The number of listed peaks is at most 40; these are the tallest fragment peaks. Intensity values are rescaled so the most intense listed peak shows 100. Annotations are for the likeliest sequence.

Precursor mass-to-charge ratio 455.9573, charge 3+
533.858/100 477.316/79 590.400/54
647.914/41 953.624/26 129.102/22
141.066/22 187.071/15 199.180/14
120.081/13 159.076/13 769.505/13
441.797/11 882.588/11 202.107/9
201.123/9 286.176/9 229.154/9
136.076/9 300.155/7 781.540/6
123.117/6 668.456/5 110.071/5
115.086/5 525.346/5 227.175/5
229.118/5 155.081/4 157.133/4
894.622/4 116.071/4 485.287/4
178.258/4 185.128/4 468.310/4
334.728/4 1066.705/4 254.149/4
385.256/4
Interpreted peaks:
229.154  y2 +PL
286.176  y3 +G
769.505  y7
385.256  y7^2
882.588  y8 +L
441.797  y8^2
953.624  y9 +A
477.316  y9^2
1066.705  y10 +I
533.858  y10^2
590.400  y11^2 +I
647.914  y12^2 +D
187.071  b2 +AD
300.155  b3 +I
159.076  a2
155.081  internal GP
157.133  internal IA-CO
185.128  internal IA
199.180  internal II-CO
201.123  internal DI-CO
227.175  internal II
229.118  internal DI
Interpretation: ADIIALARKKGPL (0.99)
Molecular formula: C62H112N18O16; Explained intensity: 76%; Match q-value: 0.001; Protein match: Dihydropyrimidinase-related protein 1 (CRMP1, Q14194); Location: 261-273; Protein's organism: Homo sapiens; Precursor neutral mass: 1364.850 Da

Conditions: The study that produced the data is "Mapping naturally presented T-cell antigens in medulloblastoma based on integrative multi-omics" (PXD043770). The sample was sourced from Homo sapiens. Conditions of this sample: material: brain tumor tissue; clinical group: medulloblastoma; extract: HLA class II immunoprecipitation (Tü39 and L243). There was no protease digestion in this experiment. Which instrument and fragmentation? Orbitrap Fusion Lumos and HCD.